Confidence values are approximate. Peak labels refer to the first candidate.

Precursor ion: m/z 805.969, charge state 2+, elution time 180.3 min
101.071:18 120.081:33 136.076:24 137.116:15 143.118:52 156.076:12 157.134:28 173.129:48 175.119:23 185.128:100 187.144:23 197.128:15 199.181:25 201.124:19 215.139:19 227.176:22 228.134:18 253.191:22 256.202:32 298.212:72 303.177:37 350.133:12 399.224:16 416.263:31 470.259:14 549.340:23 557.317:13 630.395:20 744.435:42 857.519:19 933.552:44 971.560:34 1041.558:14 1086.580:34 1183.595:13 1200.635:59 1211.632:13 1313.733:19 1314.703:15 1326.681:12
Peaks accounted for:
- 175.119: y(1)
- 303.177: y(2)
- 416.263: y(3)
- 630.395: y(5)
- 744.435: y(6)
- 857.519: y(7)
- 971.560: y(8)
- 1086.580: y(9)
- 1200.635: y(10)
- 1313.733: y(11)
- 185.128: b(2)
- 298.212: b(3)
- 1183.595: y(10)-NH3
- 157.134: a(2)
- 187.144: TL-CO internal
- 197.128: TL-H2O internal
- 199.181: IL-CO internal
- 215.139: TL internal
- 227.176: IL internal
- 228.134: LN internal
- 101.071: Q immonium
Suggested sequence: IAILNN[+0.9840]NLNTLIQR (confidence 95%)
Cleavages seen: 11 of 13; Source protein: HLA class II histocompatibility antigen, DP alpha 1 chain (HLA-DPA1, P20036); Organism: Homo sapiens

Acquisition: Organism: Homo sapiens. Fragmentation technique: HCD.